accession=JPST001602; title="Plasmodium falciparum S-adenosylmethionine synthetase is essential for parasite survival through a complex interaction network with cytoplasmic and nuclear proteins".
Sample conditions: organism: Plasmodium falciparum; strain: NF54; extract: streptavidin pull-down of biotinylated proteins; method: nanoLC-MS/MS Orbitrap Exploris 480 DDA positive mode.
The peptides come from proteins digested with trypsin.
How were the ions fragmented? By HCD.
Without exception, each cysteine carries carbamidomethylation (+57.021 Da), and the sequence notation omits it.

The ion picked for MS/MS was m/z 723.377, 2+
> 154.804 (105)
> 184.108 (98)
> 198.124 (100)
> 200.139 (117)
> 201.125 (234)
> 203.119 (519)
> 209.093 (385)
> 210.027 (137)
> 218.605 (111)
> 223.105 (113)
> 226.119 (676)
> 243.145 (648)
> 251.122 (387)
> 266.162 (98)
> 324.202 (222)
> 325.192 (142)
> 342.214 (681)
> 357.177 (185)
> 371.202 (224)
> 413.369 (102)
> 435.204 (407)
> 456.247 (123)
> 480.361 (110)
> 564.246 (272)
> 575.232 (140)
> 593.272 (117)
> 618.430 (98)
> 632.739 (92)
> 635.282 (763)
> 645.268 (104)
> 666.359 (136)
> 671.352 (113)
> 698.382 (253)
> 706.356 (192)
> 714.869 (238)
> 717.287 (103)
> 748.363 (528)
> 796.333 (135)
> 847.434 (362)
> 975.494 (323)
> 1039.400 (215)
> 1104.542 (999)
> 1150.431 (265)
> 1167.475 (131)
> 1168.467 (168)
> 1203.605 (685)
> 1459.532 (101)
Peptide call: NKVEQVIAECQK
Estimated probability: 99%
Formula: C60H104N18O21S
Matched intensity: 61%
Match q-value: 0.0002
Neutral mass: 1444.739 Da
Fragment assignments:
- b2-NH3, 226.119
- b2, 243.145
- b3-H2O, 324.202
- b3-NH3, 325.192
- b3, 342.214
- internal VEQ, 357.177
- y3, 435.204
- internal VEQV, 456.247
- y4, 564.246
- y5, 635.282
- y11^2, 666.359
- b6, 698.382
- precursor-NH3^2, 714.869
- y6, 748.363
- y7, 847.434
- y8, 975.494
- y9, 1104.542
- y10, 1203.605